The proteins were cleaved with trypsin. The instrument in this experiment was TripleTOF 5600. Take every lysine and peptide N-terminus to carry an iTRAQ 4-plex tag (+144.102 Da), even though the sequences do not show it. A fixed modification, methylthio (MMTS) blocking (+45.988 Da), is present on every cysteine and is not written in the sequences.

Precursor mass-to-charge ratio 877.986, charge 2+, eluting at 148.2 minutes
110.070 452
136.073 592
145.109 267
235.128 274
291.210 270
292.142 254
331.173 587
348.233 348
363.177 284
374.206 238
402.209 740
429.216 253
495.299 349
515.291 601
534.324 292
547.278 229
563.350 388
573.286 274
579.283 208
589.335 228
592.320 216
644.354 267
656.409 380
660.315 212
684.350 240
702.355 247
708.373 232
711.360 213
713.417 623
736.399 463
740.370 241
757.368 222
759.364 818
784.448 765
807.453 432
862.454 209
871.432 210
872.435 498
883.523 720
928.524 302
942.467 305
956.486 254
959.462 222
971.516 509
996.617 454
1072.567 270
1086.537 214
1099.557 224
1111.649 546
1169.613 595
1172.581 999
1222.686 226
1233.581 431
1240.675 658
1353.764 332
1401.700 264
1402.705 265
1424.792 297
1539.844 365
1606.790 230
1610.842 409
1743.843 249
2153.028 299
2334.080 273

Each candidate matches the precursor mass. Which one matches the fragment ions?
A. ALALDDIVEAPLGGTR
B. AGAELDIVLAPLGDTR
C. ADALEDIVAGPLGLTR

Candidate C. Ion types: b and y; matched: 1 for A, 1 for B and 16 for C.

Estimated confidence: almost certain, 99%
Assigned peaks: 656.409 y6 | 713.417 y7 | 784.448 y8 | 883.523 y9 | 996.617 y10 | 1111.649 y11 | 1240.675 y12 | 1353.764 y13 | 1424.792 y14 | 1539.844 y15 | 331.173 b2 | 402.209 b3 | 515.291 b4 | 759.364 b6 | 872.435 b7 | 971.516 b8 | 1099.557 b10 | 1222.686 y12-H2O | 374.206 a3 | 145.109 intact tag